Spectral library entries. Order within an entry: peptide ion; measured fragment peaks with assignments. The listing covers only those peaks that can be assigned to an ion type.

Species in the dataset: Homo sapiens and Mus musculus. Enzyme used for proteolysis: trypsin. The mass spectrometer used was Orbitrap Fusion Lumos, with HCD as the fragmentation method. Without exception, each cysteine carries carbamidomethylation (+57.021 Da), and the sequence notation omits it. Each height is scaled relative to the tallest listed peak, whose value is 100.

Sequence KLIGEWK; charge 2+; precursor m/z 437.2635
147.113(28) [y1]
159.092(19) [W immonium]
225.160(13) [b2-NH3]
242.187(8) [b2]
300.156(14) [int. IGE]
315.182(6) [y2-H2O]
316.166(8) [y2-NH3]
333.192(82) [y2]
355.270(6) [b3]
373.151(6) [int. GEW]
413.240(8) [int. LIGE]
428.750(25) [p-NH3 2+]
444.226(6) [y3-H2O]
486.235(11) [int. IGEW]
519.256(48) [y4]
524.309(6) [b5-NH3]
541.334(14) [b5]
614.330(6) [y5-H2O]
632.340(100) [y5]
699.420(10) [a6]
727.412(8) [b6]
745.423(86) [y6]
Match confidence: 0.98

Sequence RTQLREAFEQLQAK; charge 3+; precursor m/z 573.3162
147.113(47) [y1]
200.139(9) [y2-H2O]
201.123(10) [y2-NH3]
218.150(36) [y2]
328.200(9) [b5 2+]
329.182(9) [y3-NH3]
346.209(8) [y3]
501.777(15) [b8 2+]
566.299(38) [b9 2+]
567.312(17) [p-H2O 3+]
567.642(31) [p-NH3 3+]
587.351(6) [y5]
621.815(7) [b10-NH3 2+]
630.328(82) [b10 2+]
686.870(73) [b11 2+]
750.899(100) [b12 2+]
772.419(34) [y13-H2O 2+]
781.421(8) [y13 2+]
786.417(48) [b13 2+]
Match confidence: 0.99

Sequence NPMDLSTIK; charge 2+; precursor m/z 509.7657
147.113(46) [y1]
184.108(13) [a2]
189.086(5) [int. ST]
195.076(11) [b2-NH3]
201.123(5) [int. LS]
212.103(12) [b2]
260.197(35) [y2]
326.117(11) [b3-NH3]
343.144(8) [b3]
344.128(7) [int. PMD]
361.245(14) [y3]
448.277(33) [y4]
452.745(100) [y8 2+]
500.761(11) [p-H2O 2+]
501.254(12) [p-NH3 2+]
561.361(28) [y5]
658.378(6) [y6-H2O]
676.388(86) [y6]
807.428(67) [y7]
904.482(15) [y8]
Match confidence: 0.99

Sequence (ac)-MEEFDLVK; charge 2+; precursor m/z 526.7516
146.064(41) [a1]
147.113(24) [y1]
174.058(31) [b1]
201.123(1) [int. DL-CO]
228.171(2) [y2-H2O]
229.119(2) [int. DL]
231.098(5) [int. EE-CO]
241.082(15) [int. EE-H2O]
246.182(24) [y2]
259.093(13) [int. EE]
263.103(10) [int. FD]
303.101(10) [b2]
311.184(8) [y5 2+]
328.187(2) [int. DLV]
359.266(21) [y3]
374.135(4) [int. EFD-H2O]
376.187(10) [int. FDL]
392.146(8) [int. EFD]
431.222(2) [y7-H2O 2+]
432.144(7) [b3]
474.293(29) [y4]
475.255(3) [int. FDLV]
505.230(6) [int. EFDL]
517.747(2) [p-H2O 2+]
521.188(10) [int. EEFD]
579.212(2) [b4]
621.361(61) [y5]
694.239(2) [b5]
732.393(9) [y6-H2O]
750.403(51) [y6]
861.435(23) [y7-H2O]
879.445(100) [y7]
Match confidence: 0.99

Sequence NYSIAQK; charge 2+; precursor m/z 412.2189
147.113(60) [y1]
250.119(100) [a2]
258.145(23) [y2-NH3]
261.087(12) [b2-NH3]
275.171(17) [y2]
278.113(10) [b2]
346.209(50) [y3]
403.706(89) [p-NH3 2+]
459.293(22) [y4]
546.325(82) [y5]
709.387(14) [y6]
Match confidence: 0.99

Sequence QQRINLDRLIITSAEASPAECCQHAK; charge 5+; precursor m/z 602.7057
169.097(4) [int. PA]
201.087(7) [int. AE]
218.150(6) [y2]
298.140(5) [int. PAE]
355.209(5) [y3]
367.492(9) [y9 3+]
466.690(4) [y7 2+]
502.209(6) [y8 2+]
541.730(5) [y9-H2O 2+]
550.735(100) [y9 2+]
560.815(6) [b9-NH3 2+]
594.251(32) [y10 2+]
599.104(16) [p-H2O 5+]
599.305(29) [p-NH3 5+]
599.505(19) [p-NH3 5+ isotope]
599.705(9) [p-NH3 5+ 2nd isotope]
617.357(24) [b10-NH3 2+]
625.871(19) [b10 2+]
629.769(22) [y11 2+]
643.299(9) [y5]
673.900(16) [b11-NH3 2+]
682.413(22) [b11 2+]
685.285(11) [y12-H2O 2+]
694.291(15) [y12 2+]
723.932(12) [b12-H2O 2+]
724.428(15) [b12-NH3 2+]
729.809(8) [y13 2+]
732.937(14) [b12 2+]
767.447(19) [b13-H2O 2+]
767.945(26) [b13-NH3 2+]
773.325(8) [y14 2+]
776.453(20) [b13 2+]
802.966(7) [b14-H2O 2+]
803.329(21) [y6]
803.461(18) [b14-NH3 2+]
811.971(33) [b14 2+]
867.487(12) [b15-H2O 2+]
867.983(24) [b15-NH3 2+]
876.493(31) [b15 2+]
903.006(5) [b16-H2O 2+]
903.501(11) [b16-NH3 2+]
912.011(13) [b16 2+]
932.372(24) [y7]
946.522(5) [b17-H2O 2+]
947.018(10) [b17-NH3 2+]
955.527(6) [b17 2+]
1003.409(16) [y8]
1100.462(31) [y9]
1187.494(6) [y10]
Match confidence: 0.99